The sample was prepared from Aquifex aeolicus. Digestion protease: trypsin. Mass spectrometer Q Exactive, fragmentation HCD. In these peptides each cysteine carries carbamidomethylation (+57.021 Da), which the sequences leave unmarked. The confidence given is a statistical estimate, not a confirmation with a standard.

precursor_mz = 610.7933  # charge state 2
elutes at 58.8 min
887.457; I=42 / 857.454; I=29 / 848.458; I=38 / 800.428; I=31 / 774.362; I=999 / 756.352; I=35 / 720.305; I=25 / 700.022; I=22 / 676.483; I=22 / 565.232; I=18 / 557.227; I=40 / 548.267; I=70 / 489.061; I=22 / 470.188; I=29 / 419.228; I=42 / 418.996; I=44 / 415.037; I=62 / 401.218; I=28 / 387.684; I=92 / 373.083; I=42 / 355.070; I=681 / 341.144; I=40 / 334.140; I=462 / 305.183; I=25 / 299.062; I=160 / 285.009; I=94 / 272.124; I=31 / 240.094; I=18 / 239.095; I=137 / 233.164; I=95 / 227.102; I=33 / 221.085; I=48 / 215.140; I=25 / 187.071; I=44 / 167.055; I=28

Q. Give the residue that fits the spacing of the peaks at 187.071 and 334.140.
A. The difference is 147.069, which corresponds to phenylalanine (F), residue mass 147.068.

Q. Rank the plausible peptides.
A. ADFIPENESAK [0.99]

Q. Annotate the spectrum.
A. 187.071 -> b2+, 227.102 -> int. PE, 305.183 -> y3+, 334.140 -> b3+, 341.144 -> int. PEN, 387.684 -> y7++, 470.188 -> int. PENE, 548.267 -> y5+, 756.352 -> y7-H2O+, 774.362 -> y7+

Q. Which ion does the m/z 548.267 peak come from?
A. The peak at m/z 548.267 is assigned to y5+, which represents the last 5 residues (NESAK), charge 1+.

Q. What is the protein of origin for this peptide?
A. Uroporphyrinogen-III synthase (aq_1771, O67647), residues 103 to 113.

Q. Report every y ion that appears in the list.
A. y3, y5 and y7.

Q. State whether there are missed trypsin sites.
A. Zero.